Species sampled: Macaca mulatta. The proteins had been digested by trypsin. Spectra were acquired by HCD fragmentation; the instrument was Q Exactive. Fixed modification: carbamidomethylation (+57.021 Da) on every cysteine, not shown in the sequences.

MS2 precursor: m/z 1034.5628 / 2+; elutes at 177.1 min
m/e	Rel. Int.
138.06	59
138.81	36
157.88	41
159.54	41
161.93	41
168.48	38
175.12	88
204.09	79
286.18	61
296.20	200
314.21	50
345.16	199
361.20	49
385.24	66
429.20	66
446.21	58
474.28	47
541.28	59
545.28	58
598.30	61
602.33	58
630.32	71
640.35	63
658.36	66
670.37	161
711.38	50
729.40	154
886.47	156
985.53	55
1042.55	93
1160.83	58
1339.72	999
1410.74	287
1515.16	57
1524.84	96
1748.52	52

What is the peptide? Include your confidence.
VTLACLAPLSGVHFQLWR, probability 0.99

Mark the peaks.
175.12: y1, 286.18: TLA internal, 296.20: b3-H2O, 314.21: b3, 345.16: LAC internal, 361.20: y2, 385.24: b4, 446.21: TLAC internal, 474.28: y3, 545.28: b5, 602.33: y4, 640.35: b6-H2O, 658.36: b6, 670.37: y11(2+), 711.38: b7-H2O, 729.40: b7, 886.47: y6, 985.53: y7, 1042.55: y8, 1339.72: y11

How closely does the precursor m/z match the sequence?
A theoretical m/z of 1034.5617 puts the error at +1.1 ppm.